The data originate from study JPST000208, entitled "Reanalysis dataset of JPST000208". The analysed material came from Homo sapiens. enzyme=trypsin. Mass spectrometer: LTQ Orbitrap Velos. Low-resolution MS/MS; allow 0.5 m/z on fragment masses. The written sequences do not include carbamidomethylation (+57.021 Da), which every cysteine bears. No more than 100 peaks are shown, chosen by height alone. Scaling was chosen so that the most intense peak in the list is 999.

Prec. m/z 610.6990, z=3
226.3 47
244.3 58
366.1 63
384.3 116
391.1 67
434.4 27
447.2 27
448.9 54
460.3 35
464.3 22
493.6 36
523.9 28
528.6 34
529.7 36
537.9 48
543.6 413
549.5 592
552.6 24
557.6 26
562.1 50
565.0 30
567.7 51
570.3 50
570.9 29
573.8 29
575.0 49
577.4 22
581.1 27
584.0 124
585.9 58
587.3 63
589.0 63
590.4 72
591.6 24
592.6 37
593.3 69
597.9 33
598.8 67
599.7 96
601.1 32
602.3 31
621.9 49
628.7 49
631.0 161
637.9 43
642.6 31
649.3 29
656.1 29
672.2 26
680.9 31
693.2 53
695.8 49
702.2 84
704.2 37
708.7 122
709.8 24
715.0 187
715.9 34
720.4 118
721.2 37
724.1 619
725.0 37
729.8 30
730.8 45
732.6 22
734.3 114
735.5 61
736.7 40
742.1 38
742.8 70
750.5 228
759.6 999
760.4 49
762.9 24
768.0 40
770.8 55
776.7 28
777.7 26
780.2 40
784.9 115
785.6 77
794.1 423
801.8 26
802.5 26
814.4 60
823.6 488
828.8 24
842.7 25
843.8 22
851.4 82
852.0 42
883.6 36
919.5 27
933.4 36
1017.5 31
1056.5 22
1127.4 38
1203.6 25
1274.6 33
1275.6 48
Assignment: ALKAWSVARLSQKFPK
Confidence in the match: high, 99%
Next best: none in contention
PTMs: none
Chemical formula: C86H140N24O20
Theoretical neutral mass: 1829.0676 Da
Precursor error: +4.1 ppm
Explained intensity: 45%
Bond coverage: 7 of 15
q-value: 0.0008
Species: Bos taurus
Neutral mass: 1829.075 Da
Stretches of unproven order: A1-L2, S6-L10, S11-K13, P15-K16
Annotated peaks:
* 759.6 = y13²⁺
* 724.1 = y12²⁺
* 823.6 = y14²⁺
* 794.1 = b14²⁺
* 750.5 = y13-H2O²⁺
* 715.0 = y12-H2O²⁺
* 631.0 = y11²⁺
* 720.4 = b13²⁺
* 384.3 = b4
* 784.9 = b14-H2O²⁺
* 734.3 = y6
* 391.1 = y3
* 735.5 = y6 iso1
* 570.3 = b5